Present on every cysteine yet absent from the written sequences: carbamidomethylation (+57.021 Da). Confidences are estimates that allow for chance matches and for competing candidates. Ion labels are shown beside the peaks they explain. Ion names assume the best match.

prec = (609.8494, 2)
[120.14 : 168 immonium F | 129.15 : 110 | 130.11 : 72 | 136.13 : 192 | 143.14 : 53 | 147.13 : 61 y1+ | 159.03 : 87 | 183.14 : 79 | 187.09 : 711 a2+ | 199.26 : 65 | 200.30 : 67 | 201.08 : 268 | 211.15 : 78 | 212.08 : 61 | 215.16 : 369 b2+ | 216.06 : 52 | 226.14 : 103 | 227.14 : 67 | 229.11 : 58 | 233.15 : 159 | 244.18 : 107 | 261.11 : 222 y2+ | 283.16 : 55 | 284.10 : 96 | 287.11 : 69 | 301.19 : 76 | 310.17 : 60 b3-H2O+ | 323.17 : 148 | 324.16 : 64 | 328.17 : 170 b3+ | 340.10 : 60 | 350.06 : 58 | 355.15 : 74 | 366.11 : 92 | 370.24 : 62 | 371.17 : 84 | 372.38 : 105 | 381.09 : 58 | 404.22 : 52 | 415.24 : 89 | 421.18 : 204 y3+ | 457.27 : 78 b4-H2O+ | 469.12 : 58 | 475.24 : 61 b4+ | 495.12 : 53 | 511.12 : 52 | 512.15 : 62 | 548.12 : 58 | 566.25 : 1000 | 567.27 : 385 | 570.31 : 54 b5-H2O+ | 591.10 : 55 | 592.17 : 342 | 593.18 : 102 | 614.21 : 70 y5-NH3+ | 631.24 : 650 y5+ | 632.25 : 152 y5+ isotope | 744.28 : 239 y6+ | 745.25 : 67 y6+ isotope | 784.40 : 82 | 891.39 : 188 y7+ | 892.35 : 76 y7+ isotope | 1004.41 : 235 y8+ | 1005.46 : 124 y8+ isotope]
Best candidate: TILFLPICNK 99%
PTMs: only the fixed ones | Formula: C57H95N13O14S | Matched intensity: 43% | Backbone bonds with an ion: 7 of 9 | Residues the ladder does not order: T1-I2, P6-I7

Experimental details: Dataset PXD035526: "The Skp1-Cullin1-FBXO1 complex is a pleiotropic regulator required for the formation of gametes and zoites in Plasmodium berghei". Organism: Plasmodium berghei anka. Sample details: strain: ANKA; extract: anti-HA co-immunoprecipitation. Low-resolution MS/MS; allow 0.5 m/z on fragment masses.